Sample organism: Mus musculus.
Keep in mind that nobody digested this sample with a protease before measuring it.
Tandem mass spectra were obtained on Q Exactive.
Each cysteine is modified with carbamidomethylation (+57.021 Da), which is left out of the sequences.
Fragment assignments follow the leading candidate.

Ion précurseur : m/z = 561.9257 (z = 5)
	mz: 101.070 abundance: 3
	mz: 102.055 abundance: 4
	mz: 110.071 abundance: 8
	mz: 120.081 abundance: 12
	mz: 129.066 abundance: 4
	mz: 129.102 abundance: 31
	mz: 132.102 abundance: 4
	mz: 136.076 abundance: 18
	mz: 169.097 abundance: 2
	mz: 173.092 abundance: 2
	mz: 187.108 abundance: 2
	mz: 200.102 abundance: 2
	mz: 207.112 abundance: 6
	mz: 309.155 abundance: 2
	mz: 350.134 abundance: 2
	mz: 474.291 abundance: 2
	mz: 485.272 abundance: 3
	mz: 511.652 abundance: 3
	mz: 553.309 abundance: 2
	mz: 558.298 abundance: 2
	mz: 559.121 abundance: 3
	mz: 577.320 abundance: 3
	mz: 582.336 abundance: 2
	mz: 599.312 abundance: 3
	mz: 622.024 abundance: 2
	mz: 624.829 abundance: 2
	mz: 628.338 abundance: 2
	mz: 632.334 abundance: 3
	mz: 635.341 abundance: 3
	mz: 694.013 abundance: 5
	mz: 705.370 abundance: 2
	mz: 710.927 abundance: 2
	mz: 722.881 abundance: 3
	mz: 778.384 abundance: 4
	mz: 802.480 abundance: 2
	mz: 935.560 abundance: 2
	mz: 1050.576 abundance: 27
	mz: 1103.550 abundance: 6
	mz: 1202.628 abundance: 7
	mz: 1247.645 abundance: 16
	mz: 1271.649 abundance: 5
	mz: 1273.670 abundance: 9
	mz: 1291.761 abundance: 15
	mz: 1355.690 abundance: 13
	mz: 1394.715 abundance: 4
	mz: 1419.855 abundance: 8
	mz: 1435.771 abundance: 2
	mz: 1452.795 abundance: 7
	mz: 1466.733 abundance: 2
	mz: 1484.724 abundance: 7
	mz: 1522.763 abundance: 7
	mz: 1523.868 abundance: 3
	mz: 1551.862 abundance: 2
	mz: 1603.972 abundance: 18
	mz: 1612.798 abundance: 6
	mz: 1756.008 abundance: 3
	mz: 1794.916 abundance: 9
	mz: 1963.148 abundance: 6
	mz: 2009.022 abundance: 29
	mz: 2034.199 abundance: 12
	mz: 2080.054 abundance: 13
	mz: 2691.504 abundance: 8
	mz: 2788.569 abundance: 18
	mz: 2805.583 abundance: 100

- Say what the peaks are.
  110.071 -> H immonium, 120.081 -> F immonium, 132.102 -> y1, 136.076 -> Y immonium, 511.652 -> b13+++, 582.336 -> b10++, 622.024 -> b16+++, 635.341 -> y5, 802.480 -> b14++, 935.560 -> b8, 1050.576 -> b9, 1202.628 -> y10, 1273.670 -> y11, 1291.761 -> b11, 1419.855 -> b12, 1603.972 -> b14, 1756.008 -> y15, 1963.148 -> b17, 2034.199 -> b18, 2805.583 -> precursor

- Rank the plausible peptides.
  LATRVRTHDLKKIAPYVAHNFNKL [high]

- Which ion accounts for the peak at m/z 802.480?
  That peak, m/z 802.480, is b14++: the first 14 residues (LATRVRTHDLKKIA), charge 2+.